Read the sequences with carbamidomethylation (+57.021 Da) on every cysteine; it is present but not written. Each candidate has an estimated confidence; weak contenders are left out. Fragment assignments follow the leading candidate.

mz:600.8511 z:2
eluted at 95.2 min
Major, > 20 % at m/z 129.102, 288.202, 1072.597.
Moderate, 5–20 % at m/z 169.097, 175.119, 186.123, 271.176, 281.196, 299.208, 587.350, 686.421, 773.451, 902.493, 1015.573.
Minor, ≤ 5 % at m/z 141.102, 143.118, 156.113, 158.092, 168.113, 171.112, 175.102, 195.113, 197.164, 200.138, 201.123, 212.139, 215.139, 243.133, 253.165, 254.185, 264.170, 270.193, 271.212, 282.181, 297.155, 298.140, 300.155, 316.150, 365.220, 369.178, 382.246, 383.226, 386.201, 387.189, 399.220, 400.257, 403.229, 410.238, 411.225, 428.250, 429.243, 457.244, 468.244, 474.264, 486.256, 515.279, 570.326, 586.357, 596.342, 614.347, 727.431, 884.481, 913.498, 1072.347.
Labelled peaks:
y1 +R 175.119
y2 +L 288.202
y3 +D 403.229
y4 +A 474.264
y5 +L 587.350
y6 +V 686.421
y7 +S 773.451
y8 +E 902.493
y9 +I 1015.573
y10 +G 1072.597
b2 +KG 186.123
b3 +I 299.208
b4 +E 428.250
b5 +S 515.279
b6 +V 614.347
b7 +L 727.431
b9 +AD 913.498
y1-NH3 158.092
y2-H2O 270.193
y2-NH3 271.176
y3-NH3 386.201
y5-NH3 570.326
y8-H2O 884.481
b2-H2O 168.113
b2-NH3 169.097
b3-H2O 281.196
b3-NH3 282.181
b4-H2O 410.238
b4-NH3 411.225
b6-H2O 596.342
a3 271.212
a4 400.257
a6 586.357
int. GI-CO 143.118
int. GI 171.112
int. IE-CO 215.139
int. IE 243.133
int. ESV-H2O 298.140
int. GIE 300.155
int. ESV 316.150
int. GIES 387.189
int. VLAD 399.220
Likeliest peptide: KGIESVLADLR
How sure: high
PTMs: none | Mass error: +0.2 ppm | Share of listed intensity explained: 83% | Bond coverage: 10 of 10 | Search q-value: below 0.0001 | Protein match: Large ribosomal subunit protein bL28 (rpmB, B4F0W9) | Order taken from the database: none

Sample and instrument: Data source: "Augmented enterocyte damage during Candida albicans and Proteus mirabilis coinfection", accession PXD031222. The study covers Candida albicans and Proteus mirabilis HI4320. The sample: strain: HI4320; medium: KBM cell culture medium; treatment: none (unconditioned medium); time: 5 h. Protease used: trypsin. Spectra from Q Exactive HF.